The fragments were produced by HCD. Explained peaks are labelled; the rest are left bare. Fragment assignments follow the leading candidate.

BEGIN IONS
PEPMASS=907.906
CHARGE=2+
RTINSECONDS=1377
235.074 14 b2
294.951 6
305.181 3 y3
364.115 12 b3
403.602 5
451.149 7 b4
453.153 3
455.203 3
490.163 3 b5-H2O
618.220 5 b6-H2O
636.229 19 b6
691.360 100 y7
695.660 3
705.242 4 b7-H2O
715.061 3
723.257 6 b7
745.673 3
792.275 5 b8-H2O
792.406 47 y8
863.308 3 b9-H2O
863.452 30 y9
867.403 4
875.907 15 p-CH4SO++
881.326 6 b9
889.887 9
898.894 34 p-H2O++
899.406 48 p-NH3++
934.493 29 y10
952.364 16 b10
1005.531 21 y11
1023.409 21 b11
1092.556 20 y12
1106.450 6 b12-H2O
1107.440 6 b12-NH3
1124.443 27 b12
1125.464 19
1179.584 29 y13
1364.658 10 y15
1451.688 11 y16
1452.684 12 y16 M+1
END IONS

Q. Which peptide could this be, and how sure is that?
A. M(ox)SESGQSSAAATPSTTGTK
ID confidence: 99%

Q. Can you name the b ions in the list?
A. b2, b3, b4, b6, b7, b9, b10, b11 and b12.

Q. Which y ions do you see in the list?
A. y3, y7, y8, y9, y10, y11, y12, y13, y15 and y16.